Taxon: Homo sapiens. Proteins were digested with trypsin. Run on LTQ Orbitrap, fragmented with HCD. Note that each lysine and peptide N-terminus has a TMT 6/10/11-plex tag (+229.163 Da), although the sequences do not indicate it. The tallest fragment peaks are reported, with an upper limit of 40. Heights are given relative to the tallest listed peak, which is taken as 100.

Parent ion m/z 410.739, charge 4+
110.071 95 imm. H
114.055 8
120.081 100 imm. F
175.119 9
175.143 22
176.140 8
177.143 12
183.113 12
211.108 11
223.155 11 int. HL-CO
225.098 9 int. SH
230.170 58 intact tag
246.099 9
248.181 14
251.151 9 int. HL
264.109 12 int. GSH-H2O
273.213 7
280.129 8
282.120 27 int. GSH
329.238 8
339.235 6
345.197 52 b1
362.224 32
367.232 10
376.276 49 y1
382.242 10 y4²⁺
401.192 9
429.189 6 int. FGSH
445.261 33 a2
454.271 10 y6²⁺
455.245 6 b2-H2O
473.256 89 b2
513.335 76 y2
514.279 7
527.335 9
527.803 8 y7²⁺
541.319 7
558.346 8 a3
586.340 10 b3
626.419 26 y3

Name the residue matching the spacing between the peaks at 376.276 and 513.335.
The distance between the peaks is 137.059, which fits the residue mass of histidine (H), 137.059.

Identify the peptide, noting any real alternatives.
1. DQIFGSHLHK (99%)

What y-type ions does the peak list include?
y1, y2, y3, y4, y6 and y7.

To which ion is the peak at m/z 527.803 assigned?
The peak at m/z 527.803 comes from y7²⁺, that is, the last 7 residues (FGSHLHK), charge 2+.

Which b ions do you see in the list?
b1, b2 and b3.